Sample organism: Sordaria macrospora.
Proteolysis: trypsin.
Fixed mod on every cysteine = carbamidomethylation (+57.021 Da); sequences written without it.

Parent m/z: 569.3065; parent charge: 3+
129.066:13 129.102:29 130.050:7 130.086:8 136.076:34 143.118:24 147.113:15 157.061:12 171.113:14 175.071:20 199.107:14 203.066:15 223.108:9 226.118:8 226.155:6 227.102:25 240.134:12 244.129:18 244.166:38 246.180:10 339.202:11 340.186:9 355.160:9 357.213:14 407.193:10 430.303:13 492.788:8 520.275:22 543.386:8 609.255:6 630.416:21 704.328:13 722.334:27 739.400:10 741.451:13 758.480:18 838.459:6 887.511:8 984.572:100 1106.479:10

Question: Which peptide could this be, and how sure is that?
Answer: N[+0.9840]SYDKIPEQSLALVK
Confidence: 0.98

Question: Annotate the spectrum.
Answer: 129.102 y1-H2O+ | 130.086 y1-NH3+ | 136.076 imm Y | 147.113 y1+ | 175.071 a2+ | 199.107 PE-CO internal | 203.066 b2+ | 227.102 PE internal | 244.129 DK internal | 246.180 y2+ | 340.186 IPE internal | 355.160 PEQ internal | 357.213 DKI internal | 407.193 YDK internal | 430.303 y4+ | 492.788 y9++ | 520.275 YDKI internal | 543.386 y5+ | 609.255 b5+ | 630.416 y6+ | 704.328 b6-H2O+ | 722.334 b6+ | 741.451 y7-NH3+ | 758.480 y7+ | 887.511 y8+ | 984.572 y9+

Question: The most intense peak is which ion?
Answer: The m/z 984.572 peak is y9+, meaning the last 9 residues (PEQSLALVK), charge 1+.

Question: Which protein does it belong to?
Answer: Importin N-terminal domain-containing protein (SMACR_02551, A0A8S8ZGY0), residues 86 to 100.

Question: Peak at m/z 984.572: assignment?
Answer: The peak at m/z 984.572 belongs to y9+, i.e. the last 9 residues (PEQSLALVK), charge 1+.

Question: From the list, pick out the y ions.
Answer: y1, y2, y4, y5, y6, y7, y8 and y9.